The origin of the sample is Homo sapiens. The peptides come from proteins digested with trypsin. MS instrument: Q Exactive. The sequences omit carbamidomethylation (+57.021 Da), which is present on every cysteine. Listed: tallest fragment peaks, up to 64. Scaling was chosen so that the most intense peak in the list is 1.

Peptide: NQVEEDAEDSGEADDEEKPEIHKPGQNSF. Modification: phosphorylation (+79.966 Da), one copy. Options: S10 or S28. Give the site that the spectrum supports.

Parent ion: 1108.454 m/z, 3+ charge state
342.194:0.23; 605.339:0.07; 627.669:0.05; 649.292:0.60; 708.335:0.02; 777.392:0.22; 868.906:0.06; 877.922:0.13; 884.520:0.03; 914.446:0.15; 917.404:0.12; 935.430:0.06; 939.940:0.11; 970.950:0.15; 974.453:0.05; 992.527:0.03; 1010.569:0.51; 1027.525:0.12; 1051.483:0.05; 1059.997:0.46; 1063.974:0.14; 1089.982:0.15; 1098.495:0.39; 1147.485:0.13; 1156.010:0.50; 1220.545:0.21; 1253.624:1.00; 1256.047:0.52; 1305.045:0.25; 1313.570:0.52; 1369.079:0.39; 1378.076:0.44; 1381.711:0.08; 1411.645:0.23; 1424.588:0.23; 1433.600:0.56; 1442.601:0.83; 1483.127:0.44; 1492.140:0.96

Checked against y6 at 649.292, y7 at 777.392 and y11 at 1253.624: S10 fits, no fit for S28. The modification sits at S10, so the peptide is NQVEEDAEDS(+79.97)GEADDEEKPEIHKPGQNSF.

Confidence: secure
Labelled peaks: internal PEIHK (605.339), y6 (649.292), y7 (777.392), y15-H2O²⁺ (868.906), y15²⁺ (877.922), y8 (914.446), y16²⁺ (935.430), y17²⁺ (970.950), y9 (1027.525), y19²⁺ (1063.974), y20-H3PO4²⁺ (1098.495), y20²⁺ (1147.485), y21-H3PO4²⁺ (1156.010), y22-H3PO4²⁺ (1220.545), y11 (1253.624), y23-H3PO4²⁺ (1256.047), y23²⁺ (1305.045), y24-H3PO4²⁺ (1313.570), b24-NH3²⁺ (1378.076), y12 (1381.711), y26-H3PO4²⁺ (1442.601), y27-H3PO4²⁺ (1492.140)